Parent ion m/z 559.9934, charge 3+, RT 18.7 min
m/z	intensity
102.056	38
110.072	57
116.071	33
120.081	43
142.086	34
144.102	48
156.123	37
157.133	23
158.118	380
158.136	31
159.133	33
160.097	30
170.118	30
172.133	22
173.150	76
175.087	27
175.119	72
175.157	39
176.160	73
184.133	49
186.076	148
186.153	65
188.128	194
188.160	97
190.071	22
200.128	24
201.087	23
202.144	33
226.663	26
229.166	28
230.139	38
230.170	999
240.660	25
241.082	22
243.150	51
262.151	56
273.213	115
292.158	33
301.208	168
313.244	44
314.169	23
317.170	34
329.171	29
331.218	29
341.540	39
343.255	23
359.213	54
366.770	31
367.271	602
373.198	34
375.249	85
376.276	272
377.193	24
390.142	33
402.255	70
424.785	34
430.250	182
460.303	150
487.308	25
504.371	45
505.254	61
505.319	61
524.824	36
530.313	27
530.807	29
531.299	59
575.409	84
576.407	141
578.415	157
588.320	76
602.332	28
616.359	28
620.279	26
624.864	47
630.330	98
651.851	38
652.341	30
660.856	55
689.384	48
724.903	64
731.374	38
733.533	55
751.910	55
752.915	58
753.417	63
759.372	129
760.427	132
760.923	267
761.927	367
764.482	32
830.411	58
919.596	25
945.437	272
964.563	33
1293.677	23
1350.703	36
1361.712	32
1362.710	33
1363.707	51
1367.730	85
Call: unassigned

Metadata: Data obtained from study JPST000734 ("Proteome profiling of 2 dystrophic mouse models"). The sample was obtained from Mus musculus. Sample details: strain: C57BL/6 background; material: tibialis anterior muscle; health: mixed: healthy and Duchenne muscular dystrophy models; time: 80 weeks of age; multiplexed genotypes: wild type, mdx, mdx52 (3 mice each); fraction: IEF fraction 47. Digestion of the proteins employed trypsin. Acquired on Q Exactive with HCD.